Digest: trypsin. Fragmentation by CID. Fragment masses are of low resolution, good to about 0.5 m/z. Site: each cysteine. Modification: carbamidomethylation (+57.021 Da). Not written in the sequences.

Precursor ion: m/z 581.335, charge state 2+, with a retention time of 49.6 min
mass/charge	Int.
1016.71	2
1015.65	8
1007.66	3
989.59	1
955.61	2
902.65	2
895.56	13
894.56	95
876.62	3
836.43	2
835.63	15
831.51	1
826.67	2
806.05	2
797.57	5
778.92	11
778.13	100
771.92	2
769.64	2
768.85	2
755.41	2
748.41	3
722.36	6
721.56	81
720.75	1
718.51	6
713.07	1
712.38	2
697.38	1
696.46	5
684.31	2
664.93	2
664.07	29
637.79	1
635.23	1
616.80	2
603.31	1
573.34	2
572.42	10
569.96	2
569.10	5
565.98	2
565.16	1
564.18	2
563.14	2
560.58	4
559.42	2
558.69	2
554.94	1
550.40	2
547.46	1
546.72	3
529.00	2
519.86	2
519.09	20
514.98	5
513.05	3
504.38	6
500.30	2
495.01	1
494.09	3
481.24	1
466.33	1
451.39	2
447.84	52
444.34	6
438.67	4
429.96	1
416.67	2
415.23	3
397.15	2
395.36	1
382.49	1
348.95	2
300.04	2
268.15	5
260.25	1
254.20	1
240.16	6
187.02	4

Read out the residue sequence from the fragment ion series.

Converting the precursor at m/z 581.335 (2+) to neutral mass gives 1160.655 Da.

y ions: C-terminus first, starting mass water plus a proton (19.018):
y 444.34: +425.32 = an open gap
y 559.42: +115.08 = D
y 696.46: +137.04 = H
y 797.57: +101.11 = T
y 894.56: +96.99 = P
y 1007.66: +113.10 = L/I
Gap between the last y ion and the whole peptide (MH+): 154.00 = a mass that would fit G + P

Starting from a proton (1.007), the b series reads from the N-terminus:
b 268.15: +267.14 = an open gap
b 718.51: +450.36 = an open gap
b 902.65: +184.14 = a mass that would fit A + L/I, or P + S
b 1015.65: +113.00 = L/I
Remaining mass between the last b ion and MH+ - H2O: 128.00 = K/Q

What the steps support is <154.00>LPTHD<184.14>L(K/Q); they leave the rest open. L is written for L/I.

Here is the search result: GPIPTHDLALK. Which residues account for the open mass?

The gap of 154.00 is GP, calculated 154.074.
The gap of 184.14 is LA, calculated 184.121.
Peptide mass: 1160.655 Da (calculated).

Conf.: 99%
Ion assignments:
* 894.56 = y8
* 447.84 = y8^2
* 895.56 = y8 isotope
* 572.42 = precursor-18^2
* 1015.65 = b10
* 240.16 = a3
* 504.38 = y9^2
* 444.34 = y4
* 718.51 = b7
* 268.15 = b3
* 797.57 = y7
* 696.46 = y6
* 876.62 = y8-18
* 1007.66 = y9
* 559.42 = y5
* 902.65 = b9
* 1016.71 = b10 isotope
* 697.38 = y6 isotope